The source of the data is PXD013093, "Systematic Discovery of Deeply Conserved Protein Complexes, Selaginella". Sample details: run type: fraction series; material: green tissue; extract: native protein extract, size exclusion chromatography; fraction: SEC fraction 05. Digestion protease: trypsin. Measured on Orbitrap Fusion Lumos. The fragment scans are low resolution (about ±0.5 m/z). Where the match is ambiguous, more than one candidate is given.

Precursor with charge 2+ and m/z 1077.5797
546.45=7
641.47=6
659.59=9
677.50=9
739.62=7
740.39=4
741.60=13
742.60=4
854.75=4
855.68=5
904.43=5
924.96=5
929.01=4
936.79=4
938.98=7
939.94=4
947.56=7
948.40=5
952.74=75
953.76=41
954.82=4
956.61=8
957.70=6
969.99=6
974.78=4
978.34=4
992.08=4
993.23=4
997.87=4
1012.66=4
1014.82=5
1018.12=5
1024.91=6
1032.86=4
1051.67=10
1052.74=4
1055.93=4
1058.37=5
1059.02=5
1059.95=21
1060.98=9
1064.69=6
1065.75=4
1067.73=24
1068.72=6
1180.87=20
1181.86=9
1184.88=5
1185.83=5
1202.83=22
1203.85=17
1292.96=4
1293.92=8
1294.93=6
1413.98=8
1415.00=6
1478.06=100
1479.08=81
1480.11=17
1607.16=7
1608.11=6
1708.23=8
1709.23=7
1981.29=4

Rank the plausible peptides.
{"FLSVTEPSLLDPNPNLEIR": 0.99}

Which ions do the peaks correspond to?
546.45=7 ?
641.47=6 ?
659.59=9 b6-H2O
677.50=9 b6
739.62=7 y13²⁺
740.39=4 ?
741.60=13 y6
742.60=4 y6+i
854.75=4 y15²⁺
855.68=5 y7
904.43=5 y16²⁺
924.96=5 ?
929.01=4 ?
936.79=4 ?
938.98=7 ?
939.94=4 ?
947.56=7 ?
948.40=5 ?
952.74=75 y8
953.76=41 y8+i
954.82=4 ?
956.61=8 b9-H2O
957.70=6 ?
969.99=6 ?
974.78=4 b9
978.34=4 ?
992.08=4 ?
993.23=4 ?
997.87=4 ?
1012.66=4 ?
1014.82=5 ?
1018.12=5 ?
1024.91=6 ?
1032.86=4 ?
1051.67=10 ?
1052.74=4 ?
1055.93=4 ?
1058.37=5 ?
1059.02=5 ?
1059.95=21 ?
1060.98=9 ?
1064.69=6 ?
1065.75=4 ?
1067.73=24 y9
1068.72=6 y9+i
1180.87=20 y10
1181.86=9 y10+i
1184.88=5 b11-H2O
1185.83=5 b11-NH3
1202.83=22 b11
1203.85=17 b11+i
1292.96=4 ?
1293.92=8 y11
1294.93=6 y11+i
1413.98=8 b13
1415.00=6 b13+i
1478.06=100 y13
1479.08=81 y13+i
1480.11=17 ?
1607.16=7 ?
1608.11=6 ?
1708.23=8 y15
1709.23=7 y15+i
1981.29=4 ?